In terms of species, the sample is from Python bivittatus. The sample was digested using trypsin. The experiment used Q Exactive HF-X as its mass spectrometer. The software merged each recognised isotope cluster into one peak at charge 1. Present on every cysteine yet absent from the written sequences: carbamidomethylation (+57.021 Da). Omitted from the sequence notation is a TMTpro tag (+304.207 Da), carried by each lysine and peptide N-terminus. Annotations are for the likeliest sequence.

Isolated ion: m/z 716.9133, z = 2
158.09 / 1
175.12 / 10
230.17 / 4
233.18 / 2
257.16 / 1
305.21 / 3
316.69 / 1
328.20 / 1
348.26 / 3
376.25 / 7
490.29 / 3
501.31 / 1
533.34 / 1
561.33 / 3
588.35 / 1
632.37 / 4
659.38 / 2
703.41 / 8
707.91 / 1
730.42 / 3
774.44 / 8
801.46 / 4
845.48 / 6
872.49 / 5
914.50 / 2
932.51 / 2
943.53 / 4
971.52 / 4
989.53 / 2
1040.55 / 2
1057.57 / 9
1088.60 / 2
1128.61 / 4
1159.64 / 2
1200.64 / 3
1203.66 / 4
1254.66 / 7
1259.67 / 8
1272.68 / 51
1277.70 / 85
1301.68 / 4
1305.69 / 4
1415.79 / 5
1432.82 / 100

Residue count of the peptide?
Residues: 13.

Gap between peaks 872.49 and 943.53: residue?
A residue mass of 71.04, that of alanine (A), matches the observed gap of 71.04.

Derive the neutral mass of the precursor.
Neutral mass = 2 × (m/z − 1.00728) = 1431.812 Da.

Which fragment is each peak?
y1-NH3: 158.09
y1: 175.12
y2-NH3: 257.16
intact tag: 305.21
y3-NH3: 328.20
a1: 348.26
b1: 376.25
b2: 490.29
y5: 501.31
a3: 533.34
b3: 561.33
y6: 588.35
b4: 632.37
y7: 659.38
b5: 703.41
precursor-H2O++: 707.91
y8: 730.42
b6: 774.44
y9: 801.46
b7: 845.48
y10: 872.49
b8-H2O: 914.50
b8: 932.51
y11: 943.53
b9-H2O: 971.52
b9: 989.53
y12-NH3: 1040.55
y12: 1057.57
b10: 1088.60
b11: 1159.64
precursor: 1432.82

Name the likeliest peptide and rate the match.
ANAAAAASGVAVR (99%)